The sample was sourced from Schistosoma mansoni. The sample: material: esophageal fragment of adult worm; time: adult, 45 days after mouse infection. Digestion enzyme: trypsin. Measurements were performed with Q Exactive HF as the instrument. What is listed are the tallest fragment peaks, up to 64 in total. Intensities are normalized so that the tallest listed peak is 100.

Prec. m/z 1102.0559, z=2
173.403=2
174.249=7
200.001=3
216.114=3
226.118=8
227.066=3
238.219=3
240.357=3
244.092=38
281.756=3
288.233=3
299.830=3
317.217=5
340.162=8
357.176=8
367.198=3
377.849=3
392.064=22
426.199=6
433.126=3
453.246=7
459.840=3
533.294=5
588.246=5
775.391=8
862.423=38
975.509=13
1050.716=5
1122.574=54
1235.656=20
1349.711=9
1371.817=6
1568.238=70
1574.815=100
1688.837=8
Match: DQLSANPQNIFLSNGASEAVK
Chance of being right: 0.99
Modifications: none
Calculated monoisotopic mass: 2202.0917 Da
Precursor mass error: +2.5 ppm
Bond coverage: 11 of 20
Neutral mass: 2202.097 Da
Order not fixed by the main ion series: D1-Q2, S4-N6, P7-Q8, N14-A16, S17-E18, A19-K21
Ions assigned: 226.12: int PQ | 227.07: b2-NH3 | 244.09: b2 | 317.22: y3 | 340.16: int NPQ | 357.18: b3 | 426.20: b4-H2O | 453.25: int PQNI | 533.29: y5 | 775.39: y8 | 862.42: y9 | 975.51: y10 | 1122.57: y11 | 1235.66: y12 | 1349.71: y13 | 1574.82: y15